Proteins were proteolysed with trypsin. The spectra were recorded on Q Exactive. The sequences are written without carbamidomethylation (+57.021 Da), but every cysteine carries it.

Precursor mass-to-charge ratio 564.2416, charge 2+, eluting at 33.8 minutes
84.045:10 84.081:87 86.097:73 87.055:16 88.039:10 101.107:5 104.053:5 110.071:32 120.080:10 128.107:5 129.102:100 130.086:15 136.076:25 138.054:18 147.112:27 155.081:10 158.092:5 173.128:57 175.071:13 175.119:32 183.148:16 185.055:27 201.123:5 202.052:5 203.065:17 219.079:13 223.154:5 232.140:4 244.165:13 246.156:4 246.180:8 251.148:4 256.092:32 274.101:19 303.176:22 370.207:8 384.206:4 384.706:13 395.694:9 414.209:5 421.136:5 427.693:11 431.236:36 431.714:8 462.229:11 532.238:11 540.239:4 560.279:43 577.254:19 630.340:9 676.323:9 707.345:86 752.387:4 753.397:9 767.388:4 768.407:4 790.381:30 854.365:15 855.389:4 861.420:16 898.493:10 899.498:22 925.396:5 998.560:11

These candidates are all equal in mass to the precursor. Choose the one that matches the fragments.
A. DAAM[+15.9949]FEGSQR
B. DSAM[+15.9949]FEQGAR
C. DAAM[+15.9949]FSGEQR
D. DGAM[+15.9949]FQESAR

B fits best. b and y ions matched to peaks: 2 for A, 10 for B, 2 for C and 3 for D.

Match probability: 99%
Peak annotations:
  84.045 Imm-E-18
  88.039 a1
  104.053 Imm-M
  120.080 Imm-F
  158.092 y1-17
  175.071 a2
  175.119 y1
  185.055 b2-18
  203.065 b2
  246.156 y2
  256.092 b3-18
  274.101 b3
  303.176 y3
  395.694 y7-64(2+)
  414.209 y4-17
  421.136 b4
  427.693 y7(2+)
  431.236 y4
  560.279 y5
  707.345 y6
  790.381 y7-64
  861.420 y8-64